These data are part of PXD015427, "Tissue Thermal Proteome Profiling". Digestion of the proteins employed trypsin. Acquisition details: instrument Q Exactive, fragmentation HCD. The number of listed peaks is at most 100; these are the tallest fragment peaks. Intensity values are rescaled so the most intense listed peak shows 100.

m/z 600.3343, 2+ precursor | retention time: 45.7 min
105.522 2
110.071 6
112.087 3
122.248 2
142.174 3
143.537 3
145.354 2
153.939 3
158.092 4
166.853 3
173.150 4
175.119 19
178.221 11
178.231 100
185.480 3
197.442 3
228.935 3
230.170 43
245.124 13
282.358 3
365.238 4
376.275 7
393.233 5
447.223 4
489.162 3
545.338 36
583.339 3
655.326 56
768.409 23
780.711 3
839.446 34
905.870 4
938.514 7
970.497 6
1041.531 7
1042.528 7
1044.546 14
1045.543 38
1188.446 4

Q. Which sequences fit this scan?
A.
- [TMT6plex]-YFDIAVSR 99%

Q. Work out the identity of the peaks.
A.
ion	m/z
y1	175.119
y5	545.338
b1	393.233
b3	655.326
b4	768.409
b5	839.446
b6	938.514
y1-NH3	158.092
y2-NH3	245.124
a1	365.238
int. FDIA	447.223
imm(R-NH3)	112.087
whole tag	230.170